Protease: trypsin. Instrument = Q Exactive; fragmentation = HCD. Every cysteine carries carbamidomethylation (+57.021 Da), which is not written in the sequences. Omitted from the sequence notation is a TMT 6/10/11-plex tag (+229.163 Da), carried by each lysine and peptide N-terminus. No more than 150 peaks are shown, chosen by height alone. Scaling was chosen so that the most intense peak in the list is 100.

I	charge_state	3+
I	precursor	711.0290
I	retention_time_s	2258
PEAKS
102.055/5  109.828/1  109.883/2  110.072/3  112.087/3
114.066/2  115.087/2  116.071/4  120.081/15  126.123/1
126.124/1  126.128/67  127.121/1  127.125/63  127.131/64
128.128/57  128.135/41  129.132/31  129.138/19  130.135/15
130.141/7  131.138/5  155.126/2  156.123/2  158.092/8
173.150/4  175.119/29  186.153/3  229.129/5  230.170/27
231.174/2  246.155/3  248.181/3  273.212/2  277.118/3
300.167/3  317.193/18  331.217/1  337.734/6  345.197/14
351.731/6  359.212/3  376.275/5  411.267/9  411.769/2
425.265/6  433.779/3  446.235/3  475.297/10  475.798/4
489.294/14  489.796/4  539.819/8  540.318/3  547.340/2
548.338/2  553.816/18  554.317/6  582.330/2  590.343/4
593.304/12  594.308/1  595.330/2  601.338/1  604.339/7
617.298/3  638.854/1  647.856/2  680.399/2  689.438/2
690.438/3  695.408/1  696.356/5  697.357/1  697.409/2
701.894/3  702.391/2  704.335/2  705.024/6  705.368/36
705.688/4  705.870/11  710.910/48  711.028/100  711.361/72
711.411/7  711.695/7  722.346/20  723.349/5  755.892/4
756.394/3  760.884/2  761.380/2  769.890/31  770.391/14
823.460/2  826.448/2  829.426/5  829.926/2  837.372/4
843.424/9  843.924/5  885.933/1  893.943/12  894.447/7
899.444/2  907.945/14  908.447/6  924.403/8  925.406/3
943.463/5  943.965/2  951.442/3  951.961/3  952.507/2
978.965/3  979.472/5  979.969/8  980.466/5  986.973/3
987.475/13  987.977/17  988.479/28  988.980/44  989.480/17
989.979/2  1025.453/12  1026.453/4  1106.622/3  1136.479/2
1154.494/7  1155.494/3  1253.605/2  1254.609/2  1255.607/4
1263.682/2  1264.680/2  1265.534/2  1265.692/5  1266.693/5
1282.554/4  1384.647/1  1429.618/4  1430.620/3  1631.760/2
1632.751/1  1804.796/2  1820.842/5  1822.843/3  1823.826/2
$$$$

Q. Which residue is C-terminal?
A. That is arginine (R).

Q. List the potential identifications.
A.
1. DKFQETSDEFEAAR, 99%

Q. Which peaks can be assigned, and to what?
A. 102.055 imm(E) | 112.087 imm(R-NH3) | 120.081 imm(F) | 126.123 reporter ion | 126.124 reporter ion | 126.128 reporter ion | 127.121 reporter ion | 127.125 reporter ion | 127.131 reporter ion | 128.128 reporter ion | 128.135 reporter ion | 129.132 reporter ion | 129.138 reporter ion | 130.135 reporter ion | 130.141 reporter ion | 131.138 reporter ion | 158.092 y1-NH3 | 175.119 y1 | 229.129 y2-NH3 | 230.170 cleaved tag | 231.174 cleaved tag M+1 | 246.155 y2 | 277.118 EF internal | 300.167 y3-NH3 | 317.193 y3 | 345.197 b1 | 351.731 b2++ | 425.265 b3++ | 446.235 y4 | 489.294 b4++ | 489.796 b4++ M+1 | 553.816 b5++ | 554.317 b5++ M+1 | 593.304 y5 | 594.308 y5 M+1 | 595.330 b6-H2O++ | 604.339 b6++ | 638.854 b7-H2O++ | 647.856 b7++ | 704.335 y6-H2O | 705.024 precursor-H2O+++ | 705.368 b8++ | 705.870 b8++ M+1 | 711.028 precursor+++ | 711.361 precursor+++ M+1 | 711.695 precursor+++ M+2 | 722.346 y6 | 723.349 y6 M+1 | 760.884 b9-H2O++ | 761.380 b9-NH3++ | 769.890 b9++ | 770.391 b9++ M+1 | 837.372 y7 | 843.424 b10++ | 843.924 b10++ M+1 | 893.943 y13++ | 894.447 y13++ M+1 | 907.945 b11++ | 908.447 b11++ M+1 | 924.403 y8 | 925.406 y8 M+1 | 943.463 b12++ | 943.965 b12++ M+1 | 1025.453 y9 | 1026.453 y9 M+1 | 1106.622 b5 | 1136.479 y10-H2O | 1154.494 y10 | 1155.494 y10 M+1 | 1265.534 y11-NH3 | 1282.554 y11 | 1429.618 y12 | 1430.620 y12 M+1